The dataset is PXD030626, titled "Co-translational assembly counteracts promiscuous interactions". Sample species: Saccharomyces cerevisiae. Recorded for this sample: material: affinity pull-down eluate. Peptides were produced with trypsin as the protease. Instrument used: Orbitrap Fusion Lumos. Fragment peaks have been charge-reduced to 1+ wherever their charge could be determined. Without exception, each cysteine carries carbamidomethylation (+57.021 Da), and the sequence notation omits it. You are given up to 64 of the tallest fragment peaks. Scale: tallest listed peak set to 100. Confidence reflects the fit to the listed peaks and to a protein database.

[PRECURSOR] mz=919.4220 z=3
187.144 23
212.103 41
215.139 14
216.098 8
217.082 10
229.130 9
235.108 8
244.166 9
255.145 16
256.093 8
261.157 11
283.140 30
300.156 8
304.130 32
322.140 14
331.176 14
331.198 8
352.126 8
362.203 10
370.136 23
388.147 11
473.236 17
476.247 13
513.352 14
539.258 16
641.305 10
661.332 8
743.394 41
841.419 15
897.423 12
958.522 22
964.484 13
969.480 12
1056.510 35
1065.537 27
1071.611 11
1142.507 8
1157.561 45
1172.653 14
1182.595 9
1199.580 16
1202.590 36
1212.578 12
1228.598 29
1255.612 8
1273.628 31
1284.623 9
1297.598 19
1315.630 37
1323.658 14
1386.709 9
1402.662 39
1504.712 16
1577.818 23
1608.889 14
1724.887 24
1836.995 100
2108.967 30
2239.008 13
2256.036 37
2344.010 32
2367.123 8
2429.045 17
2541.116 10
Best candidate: GGGSEIFSNQDDYLAHTFNNLNTNK
Confidence: strong, 90%
PTMs: none | Formula: C118H174N34O43 | Bond coverage: 11 of 24 | Taxon: Saccharomyces cerevisiae | Order not shown by the fragments: G1-E5, S8-Y13, F18-L21, N24-K25
Fragment matches: 2256.04 [y19], 1202.59 [y10], 1273.63 [y11], 2108.97 [y18], 1065.54 [y9], 370.14 [b5-H2O], 2239.01 [y19-NH3], 964.48 [y8], 476.25 [y4], 388.15 [b5], 261.16 [y2], 362.20 [y3], 1386.71 [y12], 1255.61 [y11-H2O]